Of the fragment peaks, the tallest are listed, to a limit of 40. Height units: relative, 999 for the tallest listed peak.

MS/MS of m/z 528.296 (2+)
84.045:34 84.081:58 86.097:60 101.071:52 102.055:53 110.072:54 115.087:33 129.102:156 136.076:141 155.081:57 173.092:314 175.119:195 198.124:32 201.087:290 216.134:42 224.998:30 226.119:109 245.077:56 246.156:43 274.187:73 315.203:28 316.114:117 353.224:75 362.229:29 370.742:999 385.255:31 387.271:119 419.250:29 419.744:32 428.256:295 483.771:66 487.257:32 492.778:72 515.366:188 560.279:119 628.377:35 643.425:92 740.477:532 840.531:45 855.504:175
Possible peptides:
  AEDPQKLVR 99%
Monoisotopic mass: 1054.5771 Da
Bond coverage: 8 of 8
Order not shown by the fragments: none
What each peak is:
mz,ion
84.045,E-H2O immonium
84.081,K-NH3 immonium
86.097,L/I immonium
101.071,Q immonium
102.055,E immonium
173.092,a2+
175.119,y1+
198.124,int. PQ-CO
201.087,b2+
226.119,int. PQ
245.077,int. ED
274.187,y2+
316.114,b3+
362.229,y6-NH3++
370.742,y6++
387.271,y3+
419.250,y7-H2O++
419.744,y7-NH3++
428.256,y7++
483.771,y8-H2O++
492.778,y8++
515.366,y4+
643.425,y5+
740.477,y6+
855.504,y7+
Probable second peptide in the scan: SKVLKDLPR (2+), giving b2+ 216.134, b3+ 315.203, y3+ 385.255, y5+ 628.377, y7+ 840.531

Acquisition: Digestion protease: trypsin. Acquired on Q Exactive HF with HCD.